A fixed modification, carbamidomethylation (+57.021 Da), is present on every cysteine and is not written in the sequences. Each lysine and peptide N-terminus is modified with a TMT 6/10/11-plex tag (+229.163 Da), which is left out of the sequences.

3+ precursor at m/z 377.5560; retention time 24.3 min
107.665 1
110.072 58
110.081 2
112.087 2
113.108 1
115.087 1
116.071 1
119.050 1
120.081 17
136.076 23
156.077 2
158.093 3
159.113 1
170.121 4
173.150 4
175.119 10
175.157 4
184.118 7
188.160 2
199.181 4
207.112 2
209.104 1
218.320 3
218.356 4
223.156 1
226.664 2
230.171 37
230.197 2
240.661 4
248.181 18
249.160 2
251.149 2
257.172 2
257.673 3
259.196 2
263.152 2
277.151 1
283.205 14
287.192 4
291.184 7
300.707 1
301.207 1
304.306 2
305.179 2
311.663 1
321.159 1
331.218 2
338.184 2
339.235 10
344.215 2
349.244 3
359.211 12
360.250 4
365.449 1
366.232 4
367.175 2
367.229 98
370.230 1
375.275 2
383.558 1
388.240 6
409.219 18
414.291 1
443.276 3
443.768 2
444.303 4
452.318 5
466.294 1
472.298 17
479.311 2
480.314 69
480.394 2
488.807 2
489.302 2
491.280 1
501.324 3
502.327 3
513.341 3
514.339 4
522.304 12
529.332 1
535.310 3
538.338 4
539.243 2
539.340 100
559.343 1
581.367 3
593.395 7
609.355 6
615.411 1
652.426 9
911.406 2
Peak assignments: 175.12 [y1], 338.18 [y2], 409.22 [y3], 522.30 [y4], 359.21 [b1], 472.30 [b2], 609.36 [b3], 305.18 [b3^2+], 158.09 [y1-NH3], 321.16 [y2-NH3], 388.24 [b5-H2O^2+], 331.22 [a1], 444.30 [a2], 581.37 [a3], 110.07 [H immonium], 112.09 [R-NH3 immonium], 136.08 [Y immonium], 230.17 [intact tag]
Candidate sequences:
#1 ELHIAYR | 0.95
Share of listed intensity explained: 31%
Cleavages seen: 6 of 6
Order not shown by the fragments: none

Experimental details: Sample organism: Rattus norvegicus. Proteins were digested with trypsin. Acquisition details: instrument Q Exactive HF, fragmentation HCD.